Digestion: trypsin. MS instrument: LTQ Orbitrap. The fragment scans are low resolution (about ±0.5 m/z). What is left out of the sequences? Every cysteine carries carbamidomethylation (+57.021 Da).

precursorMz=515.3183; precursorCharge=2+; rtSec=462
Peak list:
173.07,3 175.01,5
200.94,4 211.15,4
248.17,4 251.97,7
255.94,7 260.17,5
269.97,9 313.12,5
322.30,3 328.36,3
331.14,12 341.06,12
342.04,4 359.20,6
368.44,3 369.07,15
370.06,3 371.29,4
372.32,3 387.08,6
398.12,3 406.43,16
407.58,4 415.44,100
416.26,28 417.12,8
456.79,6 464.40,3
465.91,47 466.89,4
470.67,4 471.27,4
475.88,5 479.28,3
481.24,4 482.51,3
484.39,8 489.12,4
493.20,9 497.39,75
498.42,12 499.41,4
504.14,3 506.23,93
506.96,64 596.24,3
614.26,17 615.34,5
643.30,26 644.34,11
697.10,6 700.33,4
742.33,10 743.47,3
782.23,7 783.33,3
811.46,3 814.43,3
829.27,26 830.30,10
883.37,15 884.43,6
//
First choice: VTSVKVPATK
Reliability: very strong
Alternative assignments: n/a
Elemental formula: C46H84N12O14
Calculated mass: 1028.6230 Da
Precursor error: -0.9 ppm
Cleavages seen: 7 of 9
Measured neutral mass: 1028.622 Da
Fragment matches: 248.17 y2 | 643.30 y6 | 742.33 y7 | 829.27 y8 | 415.44 y8²⁺ | 465.91 y9²⁺ | 200.94 b2 | 387.08 b4 | 614.26 b6 | 883.37 b9 | 398.12 y4-H2O | 811.46 y8-H2O | 269.97 b3-H2O | 369.07 b4-H2O | 596.24 b6-H2O | 173.07 a2 | 506.23 precursor-H2O²⁺ | 370.06 b4-H2O M+1 | 615.34 b6 M+1 | 644.34 y6 M+1 | 743.47 y7 M+1 | 830.30 y8 M+1 | 884.43 b9 M+1